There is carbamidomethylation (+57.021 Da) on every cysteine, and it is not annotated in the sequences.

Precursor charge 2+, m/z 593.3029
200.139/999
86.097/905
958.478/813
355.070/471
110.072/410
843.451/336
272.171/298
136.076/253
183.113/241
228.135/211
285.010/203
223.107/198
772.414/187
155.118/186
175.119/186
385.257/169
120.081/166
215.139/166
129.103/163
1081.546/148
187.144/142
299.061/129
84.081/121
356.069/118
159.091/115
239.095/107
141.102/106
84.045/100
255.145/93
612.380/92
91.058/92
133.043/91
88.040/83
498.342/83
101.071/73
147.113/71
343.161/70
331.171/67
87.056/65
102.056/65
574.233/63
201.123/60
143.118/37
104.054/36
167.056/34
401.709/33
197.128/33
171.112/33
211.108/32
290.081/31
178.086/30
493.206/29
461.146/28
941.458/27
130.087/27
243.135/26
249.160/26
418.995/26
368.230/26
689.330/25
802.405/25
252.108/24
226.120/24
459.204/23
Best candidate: NIDACNILPR
Confidence: highly likely
Modified residues: only the fixed ones
Chemical formula: C49H84N16O16S
Error: -5.0 ppm
Taxon: Dreissena polymorpha
Observed mass: 1184.591 Da
Order taken from the database: N1-I2
Ion assignments: Imm-L/I (86.097), a1 (87.056), Imm-D (88.040), Imm-C(cam) (133.043), y1 (175.119), a2 (200.139), b2-NH3 (211.108), b2 (228.135), y2-NH3 (255.145), y2 (272.171), b3 (343.161), y3-NH3 (368.230), y3 (385.257), internal ACNI (459.204), internal DACN (461.146), y4 (498.342), b5 (574.233), y5 (612.380), y6 (772.414), y7 (843.451), y8-NH3 (941.458), y8 (958.478)

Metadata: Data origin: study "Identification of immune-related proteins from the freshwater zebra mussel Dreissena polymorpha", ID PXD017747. The material is from Dreissena polymorpha. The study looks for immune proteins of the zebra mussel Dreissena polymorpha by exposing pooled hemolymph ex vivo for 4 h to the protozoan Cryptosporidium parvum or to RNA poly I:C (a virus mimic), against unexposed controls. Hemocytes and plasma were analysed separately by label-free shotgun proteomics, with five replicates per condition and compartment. The enzyme used for digestion was trypsin. Mass spectrometer used: Q Exactive HF.